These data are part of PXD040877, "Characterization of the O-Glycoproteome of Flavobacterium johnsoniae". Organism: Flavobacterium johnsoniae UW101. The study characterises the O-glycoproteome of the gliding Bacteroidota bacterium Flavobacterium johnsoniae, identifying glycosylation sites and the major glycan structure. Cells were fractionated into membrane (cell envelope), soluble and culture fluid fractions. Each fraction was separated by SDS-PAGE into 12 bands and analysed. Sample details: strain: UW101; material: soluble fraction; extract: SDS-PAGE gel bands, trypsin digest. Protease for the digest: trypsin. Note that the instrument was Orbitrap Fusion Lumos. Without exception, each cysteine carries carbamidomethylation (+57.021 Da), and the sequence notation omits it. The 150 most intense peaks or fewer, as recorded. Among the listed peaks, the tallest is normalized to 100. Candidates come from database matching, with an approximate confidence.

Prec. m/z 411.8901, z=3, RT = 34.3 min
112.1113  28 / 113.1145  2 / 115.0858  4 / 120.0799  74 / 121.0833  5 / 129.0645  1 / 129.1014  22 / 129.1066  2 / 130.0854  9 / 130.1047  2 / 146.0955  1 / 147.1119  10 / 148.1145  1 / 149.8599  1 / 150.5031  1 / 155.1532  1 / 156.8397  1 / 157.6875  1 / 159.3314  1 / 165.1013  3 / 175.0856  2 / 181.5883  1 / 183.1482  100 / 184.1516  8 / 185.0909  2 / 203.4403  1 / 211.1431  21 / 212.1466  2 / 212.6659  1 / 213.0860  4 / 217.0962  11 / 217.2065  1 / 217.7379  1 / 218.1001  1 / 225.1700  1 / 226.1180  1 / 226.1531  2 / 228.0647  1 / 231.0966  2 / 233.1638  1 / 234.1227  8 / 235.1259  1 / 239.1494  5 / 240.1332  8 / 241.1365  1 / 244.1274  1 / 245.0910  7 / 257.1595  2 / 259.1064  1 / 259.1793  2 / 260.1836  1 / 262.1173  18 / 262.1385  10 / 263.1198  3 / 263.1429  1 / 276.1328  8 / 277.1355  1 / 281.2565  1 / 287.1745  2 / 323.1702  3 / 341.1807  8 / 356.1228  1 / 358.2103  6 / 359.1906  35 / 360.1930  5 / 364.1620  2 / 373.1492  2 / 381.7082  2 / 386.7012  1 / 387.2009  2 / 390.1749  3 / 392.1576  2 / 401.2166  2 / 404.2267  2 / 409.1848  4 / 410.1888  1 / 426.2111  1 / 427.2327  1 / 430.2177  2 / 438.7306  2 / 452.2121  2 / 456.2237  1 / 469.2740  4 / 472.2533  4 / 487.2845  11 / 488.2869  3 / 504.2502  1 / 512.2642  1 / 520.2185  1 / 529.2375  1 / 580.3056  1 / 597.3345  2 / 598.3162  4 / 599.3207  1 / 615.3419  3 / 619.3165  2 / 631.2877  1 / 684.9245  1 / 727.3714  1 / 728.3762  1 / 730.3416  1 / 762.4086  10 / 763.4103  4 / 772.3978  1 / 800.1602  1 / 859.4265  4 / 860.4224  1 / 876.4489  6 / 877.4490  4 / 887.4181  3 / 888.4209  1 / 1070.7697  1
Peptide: [Delta:H(2)C(2)]-AIFNFQKPDK
Assignment confidence: 90%
Other possibilities: none found
Calculated mass: 1232.6554 Da | Error: -5.6 ppm | Explained intensity: 77% | Bonds covered: 8 of 9 | From protein: DNA-directed RNA polymerase subunit alpha (rpoA, A5FN15) | Neutral mass: 1232.648 Da | Order not fixed by the main ion series: A1-I2
Peak assignments:
120.08 immonium F
121.08 immonium F isotope
129.10 y1-H2O
130.09 y1-NH3
130.10 y1-H2O isotope
147.11 y1
148.11 y1 isotope
183.15 a2
184.15 a2 isotope
185.09 internal PD-CO
211.14 b2
212.15 b2 isotope
213.09 internal PD
226.15 internal KP
234.12 internal FN-CO
235.13 internal FN-CO isotope
244.13 y2-H2O
257.16 internal QK
262.12 internal FN
262.14 y2
263.12 internal FN isotope
263.14 y2 isotope
276.13 internal FQ
277.14 internal FQ isotope
341.18 y3-H2O
358.21 b3
359.19 y3
360.19 y3 isotope
381.71 y6++
390.17 internal NFQ
404.23 internal FQK
409.18 internal FNF
410.19 internal FNF isotope
430.22 y7-NH3++
438.73 y7++
469.27 y4-H2O
472.25 b4
487.28 y4
488.29 y4 isotope
512.26 y8++
597.33 y5-H2O
598.32 y5-NH3
599.32 y5-NH3 isotope
615.34 y5
619.32 b5
762.41 y6
763.41 y6 isotope
859.43 y7-NH3
860.42 y7-NH3 isotope
876.45 y7
877.45 y7 isotope